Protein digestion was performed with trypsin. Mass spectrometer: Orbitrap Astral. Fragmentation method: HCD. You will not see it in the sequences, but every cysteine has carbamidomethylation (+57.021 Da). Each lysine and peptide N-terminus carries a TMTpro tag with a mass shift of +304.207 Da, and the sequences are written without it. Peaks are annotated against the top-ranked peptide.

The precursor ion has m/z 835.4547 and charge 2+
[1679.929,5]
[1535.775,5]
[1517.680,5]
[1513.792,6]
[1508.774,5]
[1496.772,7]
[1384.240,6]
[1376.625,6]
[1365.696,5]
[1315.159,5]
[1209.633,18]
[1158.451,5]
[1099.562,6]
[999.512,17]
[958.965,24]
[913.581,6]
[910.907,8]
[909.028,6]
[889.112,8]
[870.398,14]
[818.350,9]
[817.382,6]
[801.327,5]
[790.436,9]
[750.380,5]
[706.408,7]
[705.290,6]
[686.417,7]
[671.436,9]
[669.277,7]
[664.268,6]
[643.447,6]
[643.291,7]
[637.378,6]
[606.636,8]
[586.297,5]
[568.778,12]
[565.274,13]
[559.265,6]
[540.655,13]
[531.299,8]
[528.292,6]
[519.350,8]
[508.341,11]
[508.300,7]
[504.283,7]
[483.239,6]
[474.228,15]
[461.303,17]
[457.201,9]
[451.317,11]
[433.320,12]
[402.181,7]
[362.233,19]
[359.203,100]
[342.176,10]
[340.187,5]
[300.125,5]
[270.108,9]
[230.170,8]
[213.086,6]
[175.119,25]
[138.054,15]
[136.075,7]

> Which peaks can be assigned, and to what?
y1+ 175.119
y3+ 359.203
y4+ 474.228
b1+ 362.233
b2+ 461.303
b4+ 671.436
b6+ 913.581
y3-NH3+ 342.176
y4-NH3+ 457.201
y6-NH3+ 669.277
a4+ 643.447
internal PIE 340.187

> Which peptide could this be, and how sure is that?
1. GVPIEIAPDDPSR | secure, 99%

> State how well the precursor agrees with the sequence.
Taking 835.4576 as the calculated m/z, the error equals -3.5 ppm.

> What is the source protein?
Neuronal cell adhesion molecule (NRCAM, Q92823), residues 398 to 410.

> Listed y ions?
y1, y3 and y4.

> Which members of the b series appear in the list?
b1, b2, b4 and b6.